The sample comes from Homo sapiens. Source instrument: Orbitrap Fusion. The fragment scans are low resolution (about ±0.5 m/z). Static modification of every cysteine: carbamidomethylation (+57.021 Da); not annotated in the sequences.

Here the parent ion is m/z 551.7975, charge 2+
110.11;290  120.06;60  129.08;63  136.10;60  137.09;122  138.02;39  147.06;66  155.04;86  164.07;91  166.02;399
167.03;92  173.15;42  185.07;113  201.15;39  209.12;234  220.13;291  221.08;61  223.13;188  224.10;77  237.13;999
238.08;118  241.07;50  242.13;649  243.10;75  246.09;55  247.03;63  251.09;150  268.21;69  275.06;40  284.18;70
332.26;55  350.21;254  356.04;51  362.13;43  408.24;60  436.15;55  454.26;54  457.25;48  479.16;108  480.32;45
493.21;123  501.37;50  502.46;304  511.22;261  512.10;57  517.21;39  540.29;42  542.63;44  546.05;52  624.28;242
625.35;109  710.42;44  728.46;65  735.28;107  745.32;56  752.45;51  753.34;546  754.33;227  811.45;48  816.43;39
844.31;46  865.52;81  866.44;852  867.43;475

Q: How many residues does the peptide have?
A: Peptide length = 10 residues.

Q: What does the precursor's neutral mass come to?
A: 1101.580 Da, obtained as 2 × (m/z − 1.00728).

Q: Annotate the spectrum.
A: 185.07: y1 +R(+10.01) | 242.13: y2 +G | 454.26: y4 +PD | 511.22: y5 +G | 624.28: y6 +I | 753.34: y7 +E | 866.44: y8 +I | 502.46: y9++ +H | 237.13: b2 +VH | 350.21: b3 +I | 479.16: b4 +E | 436.15: y4-H2O | 735.28: y7-H2O | 220.13: b2-NH3 | 332.26: b3-H2O | 728.46: b7-H2O | 209.12: a2 | 493.21: y5-H2O or y9-H2O++ | 110.11: imm. H | 480.32: b4 13C | 512.10: y5 13C | 625.35: y6 13C | 754.33: y7 13C | 867.43: y8 13C

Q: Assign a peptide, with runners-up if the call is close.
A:
- VHIEIGPDGR(+10.01) (very strong, 99%)

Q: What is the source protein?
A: Heterogeneous nuclear ribonucleoprotein H (HNRNPH1, P31943), residues 317 to 326; the same sequence is also encoded elsewhere (other genes: 2).